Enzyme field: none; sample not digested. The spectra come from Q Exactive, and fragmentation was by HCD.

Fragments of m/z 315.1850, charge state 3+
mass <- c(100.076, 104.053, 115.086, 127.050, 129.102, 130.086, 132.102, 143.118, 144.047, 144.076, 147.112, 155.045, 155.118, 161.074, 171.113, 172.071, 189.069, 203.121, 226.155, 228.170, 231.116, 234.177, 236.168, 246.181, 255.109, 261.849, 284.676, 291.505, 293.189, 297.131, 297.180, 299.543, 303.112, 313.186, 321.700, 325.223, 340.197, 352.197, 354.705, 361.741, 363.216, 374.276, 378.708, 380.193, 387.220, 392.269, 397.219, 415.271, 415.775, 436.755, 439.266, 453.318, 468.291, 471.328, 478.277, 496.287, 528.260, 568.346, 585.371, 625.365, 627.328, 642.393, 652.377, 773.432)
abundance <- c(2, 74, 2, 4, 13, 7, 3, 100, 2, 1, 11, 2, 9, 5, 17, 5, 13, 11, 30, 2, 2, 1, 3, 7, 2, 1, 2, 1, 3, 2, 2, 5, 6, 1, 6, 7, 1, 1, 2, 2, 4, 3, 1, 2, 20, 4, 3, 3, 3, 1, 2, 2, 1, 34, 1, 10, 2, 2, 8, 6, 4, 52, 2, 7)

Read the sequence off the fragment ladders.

Precursor m/z 315.1850, charge 3+, neutral mass 942.533 Da.

y ladder (C-terminus first), start = water + proton (19.018):
y1 147.112: +128.094 = K
y2 246.181: +99.069 = V
y3 374.276: +128.095 = K
y4 471.328: +97.052 = P
y5 585.371: +114.043 = N
y6 642.393: +57.022 = G
y7 773.432: +131.039 = M
The last y ion falls 170.11 short of MH+, which corresponds to possibly A + V, or G + L/I

What the steps support is {170.11}MGNPKVK; they leave the rest open.

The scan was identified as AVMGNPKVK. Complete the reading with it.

170.11: AV, 170.106 by calculation
Peptide mass: 942.532 Da (calculated).

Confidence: very high
Marked peaks:
104.053,immonium M
129.102,y1-H2O
130.086,y1-NH3
143.118,a2
144.076,internal GN-CO
147.112,y1
161.074,internal MG-CO
171.113,b2
172.071,internal GN
189.069,internal MG
203.121,internal VM-CO
226.155,internal PK
228.170,y2-H2O
231.116,internal VM
236.168,y4 2+
246.181,y2
284.676,y5-NH3 2+
291.505,y8 3+
293.189,y5 2+
303.112,internal MGN
313.186,y6-NH3 2+
321.700,y6 2+
325.223,internal PKV
340.197,internal NPK
374.276,y3
378.708,y7-NH3 2+
387.220,y7 2+
397.219,internal GNPK
436.755,y8 2+
439.266,internal NPKV
453.318,y4-H2O
471.328,y4
568.346,y5-NH3
585.371,y5
625.365,y6-NH3
642.393,y6
773.432,y7